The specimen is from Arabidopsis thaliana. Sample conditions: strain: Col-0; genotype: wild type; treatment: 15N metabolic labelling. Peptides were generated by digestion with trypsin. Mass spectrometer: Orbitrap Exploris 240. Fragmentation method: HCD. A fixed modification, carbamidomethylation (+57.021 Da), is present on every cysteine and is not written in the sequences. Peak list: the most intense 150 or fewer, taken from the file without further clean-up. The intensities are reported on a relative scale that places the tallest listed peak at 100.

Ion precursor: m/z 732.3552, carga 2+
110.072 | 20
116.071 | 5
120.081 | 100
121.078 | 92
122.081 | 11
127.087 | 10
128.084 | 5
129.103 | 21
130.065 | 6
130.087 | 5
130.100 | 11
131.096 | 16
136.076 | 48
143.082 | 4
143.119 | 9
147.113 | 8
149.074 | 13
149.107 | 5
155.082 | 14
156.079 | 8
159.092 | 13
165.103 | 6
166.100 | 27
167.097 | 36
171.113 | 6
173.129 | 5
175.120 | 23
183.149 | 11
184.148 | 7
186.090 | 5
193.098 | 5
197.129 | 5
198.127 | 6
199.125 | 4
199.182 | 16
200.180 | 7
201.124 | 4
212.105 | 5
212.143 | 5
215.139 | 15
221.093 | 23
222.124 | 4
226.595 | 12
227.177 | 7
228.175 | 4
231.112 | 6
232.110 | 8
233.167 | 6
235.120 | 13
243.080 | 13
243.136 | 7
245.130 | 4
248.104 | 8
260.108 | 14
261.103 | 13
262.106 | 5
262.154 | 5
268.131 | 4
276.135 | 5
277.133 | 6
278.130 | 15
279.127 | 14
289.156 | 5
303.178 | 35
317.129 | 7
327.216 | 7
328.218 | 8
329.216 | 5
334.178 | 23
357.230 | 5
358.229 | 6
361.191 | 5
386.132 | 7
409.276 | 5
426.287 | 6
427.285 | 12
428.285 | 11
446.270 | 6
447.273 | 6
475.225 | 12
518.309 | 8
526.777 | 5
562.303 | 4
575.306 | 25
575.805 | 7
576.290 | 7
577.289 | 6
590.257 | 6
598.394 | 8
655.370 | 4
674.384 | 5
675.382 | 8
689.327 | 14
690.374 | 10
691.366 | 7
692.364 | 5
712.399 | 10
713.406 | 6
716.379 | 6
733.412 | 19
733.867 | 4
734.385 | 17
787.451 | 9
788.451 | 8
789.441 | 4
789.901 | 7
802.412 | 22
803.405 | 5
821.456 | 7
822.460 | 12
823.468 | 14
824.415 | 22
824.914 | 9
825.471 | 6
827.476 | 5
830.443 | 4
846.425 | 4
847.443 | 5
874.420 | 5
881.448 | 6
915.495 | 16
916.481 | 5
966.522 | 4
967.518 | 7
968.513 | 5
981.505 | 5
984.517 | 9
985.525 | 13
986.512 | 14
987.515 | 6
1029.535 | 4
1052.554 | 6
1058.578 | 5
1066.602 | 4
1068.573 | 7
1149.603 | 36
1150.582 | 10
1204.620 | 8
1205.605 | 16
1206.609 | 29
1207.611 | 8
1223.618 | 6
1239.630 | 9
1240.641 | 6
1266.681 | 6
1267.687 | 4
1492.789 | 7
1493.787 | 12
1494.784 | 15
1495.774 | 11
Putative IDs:
* MQGYYFLDISAR (0.99)
Calculated mass: 1462.6915 Da | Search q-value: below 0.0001 | From protein: NAD(P)H-quinone oxidoreductase subunit N, chloroplastic (ndhN, Q9LVM2) | Location: 95-106 | Protein's organism: Arabidopsis thaliana | Measured neutral mass: 1462.696 Da | Stretches of unproven order: M1-Q2, L7-D8, I9-A11
Annotation: Imm-F 120.081, Imm-Y 136.076, y_1 175.120, a_2 232.110, b_2-NH3 243.080, b_2 260.108, b_3 317.129, y_4 446.270, y_6 674.384, y_7 821.456, y_8 984.517